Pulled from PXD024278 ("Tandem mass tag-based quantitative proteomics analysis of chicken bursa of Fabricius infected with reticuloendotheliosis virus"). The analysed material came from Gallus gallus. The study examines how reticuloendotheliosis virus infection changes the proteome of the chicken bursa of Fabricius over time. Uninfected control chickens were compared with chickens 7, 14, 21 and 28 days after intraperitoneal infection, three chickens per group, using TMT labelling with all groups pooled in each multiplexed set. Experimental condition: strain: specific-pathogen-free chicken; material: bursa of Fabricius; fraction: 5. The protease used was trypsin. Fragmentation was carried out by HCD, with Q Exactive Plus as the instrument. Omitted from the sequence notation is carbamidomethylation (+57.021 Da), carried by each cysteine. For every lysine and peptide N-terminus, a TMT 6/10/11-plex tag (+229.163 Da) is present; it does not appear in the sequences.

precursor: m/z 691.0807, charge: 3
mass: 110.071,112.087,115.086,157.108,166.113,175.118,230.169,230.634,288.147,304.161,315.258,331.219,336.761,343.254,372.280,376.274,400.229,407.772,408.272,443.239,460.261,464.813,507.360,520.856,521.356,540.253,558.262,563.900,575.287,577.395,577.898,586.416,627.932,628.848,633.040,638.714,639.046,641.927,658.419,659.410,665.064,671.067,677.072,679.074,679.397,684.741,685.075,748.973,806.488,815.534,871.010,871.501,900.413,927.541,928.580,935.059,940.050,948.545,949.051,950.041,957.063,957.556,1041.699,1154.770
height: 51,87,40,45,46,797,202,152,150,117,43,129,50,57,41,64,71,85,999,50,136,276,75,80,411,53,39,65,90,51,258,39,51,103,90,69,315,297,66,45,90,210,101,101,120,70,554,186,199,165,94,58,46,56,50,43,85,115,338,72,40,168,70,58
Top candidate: LKDILLQVDDERR
Conf.: 0.99
Alternative assignments: none
PTMs: only the fixed ones; Theoretical neutral mass: 2070.2203 Da; Intensity explained: 68%; Bond coverage: 10 of 12; Source protein: Myosin-9 (MYH9, P14105); Position in protein: 1844-1856; Observed mass: 2070.220 Da
Annotation:
immonium R-17 112.087
y1-18 157.108
y2^2+ 166.113
y1 175.118
tag ion 230.169
y3^2+ 230.634
y4^2+ 288.147
a1 315.258
y2 331.219
b1 343.254
b3^2+ 408.272
y3-17 443.239
y3 460.261
b4^2+ 464.813
b5^2+ 521.356
y4-17 558.262
y4 575.287
b6^2+ 577.898
y10^2+ 628.848
b7^2+ 641.927
prec-18^3+ 685.075
b9^2+ 748.973
b10^2+ 806.488
b3 815.534
b11^2+ 871.010
y7-17 900.413
b12-18^2+ 940.050
b12^2+ 949.051
b5 1041.699